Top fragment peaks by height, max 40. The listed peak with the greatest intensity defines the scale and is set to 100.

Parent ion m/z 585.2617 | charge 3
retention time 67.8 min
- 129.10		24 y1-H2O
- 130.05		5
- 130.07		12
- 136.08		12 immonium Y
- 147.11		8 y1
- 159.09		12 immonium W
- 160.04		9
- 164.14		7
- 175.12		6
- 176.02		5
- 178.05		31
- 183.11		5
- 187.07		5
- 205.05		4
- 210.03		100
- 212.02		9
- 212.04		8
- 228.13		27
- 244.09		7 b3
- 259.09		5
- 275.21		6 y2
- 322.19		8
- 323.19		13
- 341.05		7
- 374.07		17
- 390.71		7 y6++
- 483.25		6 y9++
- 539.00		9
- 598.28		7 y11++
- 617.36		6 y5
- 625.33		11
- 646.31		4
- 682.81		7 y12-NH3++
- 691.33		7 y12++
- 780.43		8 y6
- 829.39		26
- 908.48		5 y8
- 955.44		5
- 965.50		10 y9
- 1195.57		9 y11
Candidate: GGEEWDDGGAYENVKK 99%
Modified residues: none | Error: +2.4 ppm | Share of listed intensity explained: 29% | Bonds covered: 9 of 15 | Precursor neutral mass: 1752.763 Da | Order not shown by the fragments: G1-E3, G9-A10, E12-V14

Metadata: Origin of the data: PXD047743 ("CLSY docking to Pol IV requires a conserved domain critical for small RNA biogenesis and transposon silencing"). This one is from Arabidopsis thaliana. The sample: material: flowers, immunoprecipitated. Protease used: trypsin. These spectra were measured on Q Exactive.